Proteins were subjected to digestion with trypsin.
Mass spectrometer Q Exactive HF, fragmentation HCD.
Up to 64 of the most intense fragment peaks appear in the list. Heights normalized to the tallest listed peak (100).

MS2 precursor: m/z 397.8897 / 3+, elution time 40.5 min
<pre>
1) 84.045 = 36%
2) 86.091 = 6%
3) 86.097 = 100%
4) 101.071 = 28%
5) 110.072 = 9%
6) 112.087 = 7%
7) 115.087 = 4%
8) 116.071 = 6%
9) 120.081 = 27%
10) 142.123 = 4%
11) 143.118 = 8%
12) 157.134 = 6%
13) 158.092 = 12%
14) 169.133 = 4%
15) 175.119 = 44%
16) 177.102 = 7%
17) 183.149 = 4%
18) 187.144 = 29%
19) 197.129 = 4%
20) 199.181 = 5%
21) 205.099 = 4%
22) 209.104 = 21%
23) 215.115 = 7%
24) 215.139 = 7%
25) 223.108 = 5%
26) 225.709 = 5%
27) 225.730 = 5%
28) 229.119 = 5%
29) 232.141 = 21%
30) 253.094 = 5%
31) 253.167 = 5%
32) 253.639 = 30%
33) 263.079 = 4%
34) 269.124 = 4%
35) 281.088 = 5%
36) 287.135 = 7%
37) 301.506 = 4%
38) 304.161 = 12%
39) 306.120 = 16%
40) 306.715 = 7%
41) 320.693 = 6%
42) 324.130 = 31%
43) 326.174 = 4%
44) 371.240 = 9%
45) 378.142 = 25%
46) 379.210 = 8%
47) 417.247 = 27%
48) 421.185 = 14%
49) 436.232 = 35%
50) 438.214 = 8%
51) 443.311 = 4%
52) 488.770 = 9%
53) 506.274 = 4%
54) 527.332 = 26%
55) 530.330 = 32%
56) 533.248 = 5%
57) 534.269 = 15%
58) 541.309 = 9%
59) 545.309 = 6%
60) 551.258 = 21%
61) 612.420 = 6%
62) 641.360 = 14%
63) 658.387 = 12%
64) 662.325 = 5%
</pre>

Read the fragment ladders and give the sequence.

Given a precursor m/z of 397.8897 and a charge of 3+, the neutral mass equals 1190.647 Da.

In the y series, reading runs from the C-terminus and begins at water plus a proton (19.018):
y1 175.119: +156.101 = R
y2 304.161: +129.042 = E
y3 417.247: +113.086 = L/I
y4 530.330: +113.083 = L/I
y5 658.387: +128.057 = Q
Step from the final y ion to the whole peptide (MH+): 533.27 = a gap, left open

b ions, from the N-terminus, starting at a proton (1.007):
b2 209.104: +208.097 = perhaps A + H (order unknown)
b3 324.130: +115.026 = D
b4 421.185: +97.055 = P
b5 534.269: +113.084 = L/I
b6 662.325: +128.056 = Q

That gives [208.097]DPLQLLER; these steps do not settle the rest. Each L may be isoleucine.

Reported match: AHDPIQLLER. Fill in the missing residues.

Gap 208.097 -> AH (208.096)
Its calculated mass is 1190.641 Da, and the precursor gives 1190.647.

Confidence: almost certain
Ions assigned:
m/z 84.05: immonium E-H2O
m/z 86.10: immonium L/I
m/z 101.07: immonium Q
m/z 110.07: immonium H
m/z 112.09: immonium R-NH3
m/z 158.09: y1-NH3
m/z 175.12: y1
m/z 209.10: b2
m/z 253.09: internal-HD
m/z 287.14: y2-NH3
m/z 304.16: y2
m/z 306.12: b3-H2O
m/z 320.69: y5-H2O^2+
m/z 324.13: b3
m/z 326.17: internal-DPI
m/z 417.25: y3
m/z 421.19: b4
m/z 506.27: a5
m/z 530.33: y4
m/z 534.27: b5
m/z 641.36: y5-NH3
m/z 658.39: y5
m/z 662.33: b6